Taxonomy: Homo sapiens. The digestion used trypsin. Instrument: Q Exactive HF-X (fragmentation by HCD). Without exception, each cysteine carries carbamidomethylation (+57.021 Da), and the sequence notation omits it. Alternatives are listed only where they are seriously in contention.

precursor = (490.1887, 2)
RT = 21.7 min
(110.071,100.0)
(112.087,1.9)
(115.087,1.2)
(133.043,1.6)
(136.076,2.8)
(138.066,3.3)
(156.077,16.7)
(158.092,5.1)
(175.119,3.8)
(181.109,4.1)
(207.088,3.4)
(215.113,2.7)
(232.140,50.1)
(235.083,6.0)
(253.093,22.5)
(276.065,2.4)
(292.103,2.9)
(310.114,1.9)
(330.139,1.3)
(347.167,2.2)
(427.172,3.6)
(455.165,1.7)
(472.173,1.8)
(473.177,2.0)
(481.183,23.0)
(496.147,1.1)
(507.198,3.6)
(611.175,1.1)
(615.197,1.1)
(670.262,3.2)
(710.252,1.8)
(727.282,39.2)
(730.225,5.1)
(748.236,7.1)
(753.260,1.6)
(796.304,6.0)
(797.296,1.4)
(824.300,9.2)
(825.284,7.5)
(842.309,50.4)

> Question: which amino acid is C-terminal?
Arginine, R.

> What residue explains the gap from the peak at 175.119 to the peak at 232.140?
Subtraction gives 57.021, which matches the residue mass of glycine (G) (57.021).

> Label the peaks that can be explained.
175.119: y1 +R
232.140: y2 +G
347.167: y3 +D
276.065: b2 +DC
748.236: b6
158.092: y1-NH3
215.113: y2-NH3
330.139: y3-NH3
615.197: b5-H2O
730.225: b6-H2O
481.183: parent-H2O^2+
310.114: internal HGD
473.177: internal YHGD
110.071: imm. H
112.087: imm. R-NH3
133.043: imm. C(cam)
136.076: imm. Y

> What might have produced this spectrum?
DCYHGDGR
Est. probability: 95%

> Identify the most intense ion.
The peak at m/z 110.071 is the ion imm. H, which here means the immonium ion of histidine.

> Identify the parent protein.
Apolipoprotein(a) (LPA, P08519), residues 1501 to 1508.